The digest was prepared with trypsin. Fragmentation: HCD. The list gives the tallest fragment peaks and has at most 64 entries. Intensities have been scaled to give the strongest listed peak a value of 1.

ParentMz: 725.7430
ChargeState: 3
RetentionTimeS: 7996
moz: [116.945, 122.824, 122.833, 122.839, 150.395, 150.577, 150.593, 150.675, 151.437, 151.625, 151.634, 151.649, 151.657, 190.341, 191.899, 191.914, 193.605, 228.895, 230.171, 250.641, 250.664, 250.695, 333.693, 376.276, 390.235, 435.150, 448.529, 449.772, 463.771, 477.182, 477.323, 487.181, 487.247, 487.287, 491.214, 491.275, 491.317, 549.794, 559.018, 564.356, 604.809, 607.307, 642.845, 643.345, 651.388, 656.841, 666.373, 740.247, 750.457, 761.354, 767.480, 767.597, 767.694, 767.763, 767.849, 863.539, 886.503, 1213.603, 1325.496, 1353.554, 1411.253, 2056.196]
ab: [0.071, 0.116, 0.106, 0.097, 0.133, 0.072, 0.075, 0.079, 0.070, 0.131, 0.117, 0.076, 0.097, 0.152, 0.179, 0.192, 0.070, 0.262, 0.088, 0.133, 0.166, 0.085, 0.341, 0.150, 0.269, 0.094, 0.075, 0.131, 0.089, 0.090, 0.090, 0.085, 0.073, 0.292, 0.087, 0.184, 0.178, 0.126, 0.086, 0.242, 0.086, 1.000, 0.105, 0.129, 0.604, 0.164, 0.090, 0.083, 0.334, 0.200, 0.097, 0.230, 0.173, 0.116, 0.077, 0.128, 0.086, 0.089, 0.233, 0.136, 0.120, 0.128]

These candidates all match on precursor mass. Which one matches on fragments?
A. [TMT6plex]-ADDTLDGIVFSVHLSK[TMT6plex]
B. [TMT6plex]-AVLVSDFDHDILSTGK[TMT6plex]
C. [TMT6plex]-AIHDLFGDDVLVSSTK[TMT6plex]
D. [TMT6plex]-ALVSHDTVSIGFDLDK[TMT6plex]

Answer C: [TMT6plex]-AIHDLFGDDVLVSSTK[TMT6plex]. Ion matches (b and y): 1 for A, 1 for B, 14 for C and 1 for D.

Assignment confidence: confident, 99%
Assignments:
230.171: intact tag
333.693: b4^2+
376.276: y1
390.235: b5^2+
435.150: internal FGDD
463.771: b6^2+
477.323: y2
549.794: b8^2+
564.356: y3
607.307: b9^2+
651.388: y4
656.841: b10^2+
666.373: b4
750.457: y5
863.539: y6
1213.603: b9